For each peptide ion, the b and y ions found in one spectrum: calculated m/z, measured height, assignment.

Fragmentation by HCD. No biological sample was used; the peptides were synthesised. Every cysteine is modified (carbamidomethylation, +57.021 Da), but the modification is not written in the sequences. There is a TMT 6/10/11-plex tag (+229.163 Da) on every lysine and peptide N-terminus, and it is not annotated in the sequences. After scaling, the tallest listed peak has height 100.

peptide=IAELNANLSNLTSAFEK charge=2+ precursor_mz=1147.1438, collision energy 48
343.254 85 b1
376.276 32 y1
414.291 71 b2
505.318 12 y2
543.334 100 b3
652.387 10 y3
656.418 29 b4
723.424 6 y4
770.461 34 b5
810.456 5 y5
841.498 12 b6
911.504 4 y6
955.541 11 b7
1024.588 1 y7
1068.625 2 b8
1155.657 1 b9

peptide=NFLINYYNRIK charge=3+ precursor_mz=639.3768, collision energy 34
323.234 6 y3^2+
344.213 34 b1
376.276 100 y1
380.256 7 y4^2+
461.787 9 y5^2+
489.360 56 y2
491.282 34 b2
543.319 12 y6^2+
600.340 16 y7^2+
604.366 57 b3
656.882 26 y8^2+
713.424 25 y9^2+
714.385 39 b9^2+
717.450 36 b4
759.504 4 y4
770.927 10 b10^2+
786.959 37 y10^2+
831.493 41 b5
922.567 4 y5
994.556 17 b6
1157.619 3 b7
1199.673 8 y7

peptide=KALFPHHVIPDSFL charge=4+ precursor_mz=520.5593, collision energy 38
132.102 22 y1
279.170 5 y2
294.218 1 b1^2+
384.915 3 b6^3+
386.278 4 b3^2+
430.601 58 b7^3+
459.812 17 b4^2+
463.624 38 b8^3+
501.318 15 b9^3+
508.339 7 b5^2+
572.012 4 b11^3+
576.868 100 b6^2+
645.398 24 b7^2+
694.932 14 b8^2+
751.474 8 b9^2+
771.549 1 b3
918.618 5 b4
1152.729 4 b6

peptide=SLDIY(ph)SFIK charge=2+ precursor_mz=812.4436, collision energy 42
317.202 49 b1
376.276 66 y1
430.286 19 b2
489.360 23 y2
545.313 100 b3
636.428 9 y3
658.397 22 b4
723.460 15 y4
901.427 7 b5
966.490 4 y5
988.459 5 b6
1079.574 5 y6
1135.527 3 b7
1248.611 2 b8

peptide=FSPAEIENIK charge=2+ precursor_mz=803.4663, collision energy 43
376.276 77 y1
377.239 100 b1
464.271 75 b2
489.360 30 y2
561.323 3 b3
603.403 32 y3
632.361 22 b4
732.445 26 y4
761.403 67 b5
845.529 14 y5
874.487 16 b6
974.572 6 y6
1003.530 17 b7
1045.609 3 y7
1117.573 17 b8
1142.662 15 y8
1229.694 8 y9